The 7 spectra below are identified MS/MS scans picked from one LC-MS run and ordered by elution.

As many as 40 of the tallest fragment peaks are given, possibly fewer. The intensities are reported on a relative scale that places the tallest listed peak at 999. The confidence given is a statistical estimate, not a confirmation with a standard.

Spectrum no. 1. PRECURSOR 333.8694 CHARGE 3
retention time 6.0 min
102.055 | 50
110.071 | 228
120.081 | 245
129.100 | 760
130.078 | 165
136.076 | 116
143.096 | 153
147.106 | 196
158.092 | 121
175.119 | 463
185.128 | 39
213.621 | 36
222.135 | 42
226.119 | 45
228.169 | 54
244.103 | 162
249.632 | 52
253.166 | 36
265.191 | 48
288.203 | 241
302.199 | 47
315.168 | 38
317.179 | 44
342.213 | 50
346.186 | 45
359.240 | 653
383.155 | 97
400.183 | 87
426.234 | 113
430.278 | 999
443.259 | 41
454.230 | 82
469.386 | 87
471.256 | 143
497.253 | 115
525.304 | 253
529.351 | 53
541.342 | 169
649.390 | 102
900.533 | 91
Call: VKDQVAALR (near certain, 99%)
Chemical formula: C43H78N14O13
Error: -0.9 ppm
Peaks accounted for: y4 = 430.278 | y3 = 359.240 | y1 = 175.119 | y2 = 288.203 | b4 = 471.256 | y1-NH3 = 158.092 | y8 = 900.533 | b4-NH3 = 454.230 | b2 = 228.169 | y5 = 529.351 | y3-NH3 = 342.213 | a4 = 443.259 | internal AL = 185.128

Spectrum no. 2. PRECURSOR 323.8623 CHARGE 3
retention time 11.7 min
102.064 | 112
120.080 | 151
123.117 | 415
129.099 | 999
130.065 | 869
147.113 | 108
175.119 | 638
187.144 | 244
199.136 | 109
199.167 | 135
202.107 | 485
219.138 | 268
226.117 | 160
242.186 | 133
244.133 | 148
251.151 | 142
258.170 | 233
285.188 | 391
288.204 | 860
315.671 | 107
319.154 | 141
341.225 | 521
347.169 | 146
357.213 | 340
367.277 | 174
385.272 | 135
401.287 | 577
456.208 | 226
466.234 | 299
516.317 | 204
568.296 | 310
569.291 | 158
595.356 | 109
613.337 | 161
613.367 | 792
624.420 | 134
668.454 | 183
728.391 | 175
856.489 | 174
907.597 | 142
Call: LKDPDLLR (near certain, 99%)
Chemical formula: C43H76N12O13
Error: -0.4 ppm
Peaks accounted for: y2 = 288.204 | y5 = 613.367 | y1 = 175.119 | y3 = 401.287 | b3 = 357.213 | internal KDPD = 456.208 | y4 = 516.317 | y6 = 728.391 | y7 = 856.489 | b5 = 569.291 | b2 = 242.186 | y5-H2O = 595.356

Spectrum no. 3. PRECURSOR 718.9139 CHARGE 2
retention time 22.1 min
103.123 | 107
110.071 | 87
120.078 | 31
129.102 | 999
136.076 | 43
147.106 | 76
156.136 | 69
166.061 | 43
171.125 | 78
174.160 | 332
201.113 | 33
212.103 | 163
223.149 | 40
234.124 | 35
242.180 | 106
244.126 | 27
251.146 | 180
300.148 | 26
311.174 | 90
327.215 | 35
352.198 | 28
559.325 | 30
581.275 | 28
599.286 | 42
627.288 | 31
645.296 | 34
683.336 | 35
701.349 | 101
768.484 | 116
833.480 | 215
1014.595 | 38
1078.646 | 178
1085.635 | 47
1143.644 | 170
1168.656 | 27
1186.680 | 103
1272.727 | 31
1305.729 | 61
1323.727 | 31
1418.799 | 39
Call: LHTATLQLANNIK (very likely, 90%)
Chemical formula: C63H109N19O19
Error: -1.0 ppm
Peaks accounted for: y1-H2O = 129.102 | b2 = 251.146 | y11 = 1186.680 | H immonium = 110.071 | y12-H2O = 1305.729 | y10 = 1085.635 | y9 = 1014.595 | b12-H2O = 1272.727 | y12 = 1323.727 | y5 = 559.325 | b3 = 352.198 | y11-H2O = 1168.656

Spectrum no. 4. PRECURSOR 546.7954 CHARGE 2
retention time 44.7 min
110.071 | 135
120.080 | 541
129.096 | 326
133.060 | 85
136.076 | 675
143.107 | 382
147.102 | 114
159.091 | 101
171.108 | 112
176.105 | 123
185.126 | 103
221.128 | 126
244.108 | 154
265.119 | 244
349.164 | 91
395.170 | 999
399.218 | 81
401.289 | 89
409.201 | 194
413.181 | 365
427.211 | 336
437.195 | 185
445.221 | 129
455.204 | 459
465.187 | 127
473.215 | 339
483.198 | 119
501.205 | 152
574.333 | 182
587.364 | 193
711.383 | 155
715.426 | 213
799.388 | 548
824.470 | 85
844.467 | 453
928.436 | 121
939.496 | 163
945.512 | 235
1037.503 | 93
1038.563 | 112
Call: FTEQWLLR (near certain, 99%)
Chemical formula: C52H77N13O13
Error: -0.1 ppm
Peaks accounted for: F immonium = 120.080 | y6 = 844.467 | y7 = 945.512 | y5 = 715.426 | y4 = 587.364 | a2 = 221.128 | W immonium = 159.091 | y3 = 401.289

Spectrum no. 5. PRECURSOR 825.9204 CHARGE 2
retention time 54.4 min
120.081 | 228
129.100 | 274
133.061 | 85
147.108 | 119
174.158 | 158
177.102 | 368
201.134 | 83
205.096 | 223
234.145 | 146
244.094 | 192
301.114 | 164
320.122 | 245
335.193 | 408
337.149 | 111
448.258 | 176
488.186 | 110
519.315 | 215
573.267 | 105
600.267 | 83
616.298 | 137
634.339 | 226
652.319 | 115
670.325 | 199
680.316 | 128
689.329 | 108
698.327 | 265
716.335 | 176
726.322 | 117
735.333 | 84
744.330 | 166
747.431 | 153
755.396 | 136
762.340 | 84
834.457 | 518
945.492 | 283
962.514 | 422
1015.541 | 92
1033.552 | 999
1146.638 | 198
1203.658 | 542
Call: GFDQGLAQSLDAITSK (near certain, 99%)
Chemical formula: C71H115N19O26
Error: +0.1 ppm
Peaks accounted for: y10 = 1033.552 | y12 = 1203.658 | y8 = 834.457 | y9 = 962.514 | y3 = 335.193 | a2 = 177.102 | y9-NH3 = 945.492 | b3 = 320.122 | F immonium = 120.081 | y6 = 634.339 | b2 = 205.096 | y5 = 519.315 | y11 = 1146.638 | internal DQ = 244.094 | internal DQG = 301.114 | y7 = 747.431 | y2 = 234.145 | b7 = 689.329 | y10-H2O = 1015.541

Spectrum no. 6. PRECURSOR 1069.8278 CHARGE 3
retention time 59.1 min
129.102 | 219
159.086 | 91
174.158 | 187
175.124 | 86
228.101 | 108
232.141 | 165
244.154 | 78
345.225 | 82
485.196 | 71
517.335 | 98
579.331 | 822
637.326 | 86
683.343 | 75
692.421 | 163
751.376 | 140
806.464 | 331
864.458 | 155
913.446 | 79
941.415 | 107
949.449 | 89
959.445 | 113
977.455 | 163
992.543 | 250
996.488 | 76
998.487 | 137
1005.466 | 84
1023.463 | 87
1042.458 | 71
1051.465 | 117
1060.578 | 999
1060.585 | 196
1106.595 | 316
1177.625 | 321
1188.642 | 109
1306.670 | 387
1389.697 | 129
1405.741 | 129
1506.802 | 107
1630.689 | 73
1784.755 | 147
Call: GTSDDTFYDHYSQLATVEANWNLPHLGR (very likely, 90%)
Chemical formula: C142H203N39O47
Error: -2.4 ppm
Peaks accounted for: y5 = 579.331 | y11 = 1306.670 | y7 = 806.464 | y10 = 1177.625 | y9 = 1106.595 | y8 = 992.543 | y2 = 232.141 | y6 = 692.421 | b16-H2O = 1784.755 | y12 = 1405.741 | b19++ = 1051.465 | b3-H2O = 228.101 | y13 = 1506.802 | y3 = 345.225 | b14 = 1630.689 | b19-H2O++ = 1042.458

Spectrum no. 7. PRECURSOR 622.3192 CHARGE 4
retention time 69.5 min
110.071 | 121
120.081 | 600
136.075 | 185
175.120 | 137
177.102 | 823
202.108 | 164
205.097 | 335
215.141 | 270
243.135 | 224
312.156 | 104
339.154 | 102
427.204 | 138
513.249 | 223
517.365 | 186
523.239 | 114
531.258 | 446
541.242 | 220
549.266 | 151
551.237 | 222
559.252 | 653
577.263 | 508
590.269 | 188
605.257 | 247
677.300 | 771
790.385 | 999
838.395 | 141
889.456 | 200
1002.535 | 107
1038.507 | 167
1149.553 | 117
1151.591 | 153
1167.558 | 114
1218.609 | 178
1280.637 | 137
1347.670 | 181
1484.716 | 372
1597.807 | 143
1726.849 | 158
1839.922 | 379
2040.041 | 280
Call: GFLESILELHETDLVLSYHDR (near certain, 99%)
Chemical formula: C112H172N28O36
Error: -0.5 ppm
Peaks accounted for: y6 = 790.385 | a2 = 177.102 | y5 = 677.300 | F immonium = 120.081 | y15 = 1839.922 | b13 = 1484.716 | b2 = 205.097 | y17 = 2040.041 | internal LE = 243.135 | b8 = 889.456 | y4 = 590.269 | Y immonium = 136.075 | y10 = 1218.609 | y14 = 1726.849 | b14 = 1597.807 | y3 = 427.204 | y1 = 175.120 | H immonium = 110.071 | y5++ = 339.154

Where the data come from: Digest: trypsin.